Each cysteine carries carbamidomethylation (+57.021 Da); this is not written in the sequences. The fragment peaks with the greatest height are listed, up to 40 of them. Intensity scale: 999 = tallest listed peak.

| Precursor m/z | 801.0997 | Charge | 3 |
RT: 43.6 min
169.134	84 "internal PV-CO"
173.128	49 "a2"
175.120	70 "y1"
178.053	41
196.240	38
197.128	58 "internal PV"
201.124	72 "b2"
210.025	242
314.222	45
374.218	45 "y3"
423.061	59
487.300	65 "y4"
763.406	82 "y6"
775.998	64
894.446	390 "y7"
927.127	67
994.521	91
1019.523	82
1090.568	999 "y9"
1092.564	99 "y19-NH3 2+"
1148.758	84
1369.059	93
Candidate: SLTPTQLESLQLPVMEFLAQR (prob. 90%)
Modifications: none
Elemental formula: C107H177N27O33S
Mass error: +2.1 ppm
Cleavages seen: 7 of 20
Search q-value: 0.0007
Organism: Acanthamoeba castellanii
Neutral mass: 2400.277 Da
Residues the ladder does not order: S1-L2, T3-L12, P13-V14, E16-F17, A19-Q20

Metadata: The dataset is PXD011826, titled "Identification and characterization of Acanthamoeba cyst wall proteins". Sample origin: Acanthamoeba castellanii str. Neff. The sample was digested using trypsin.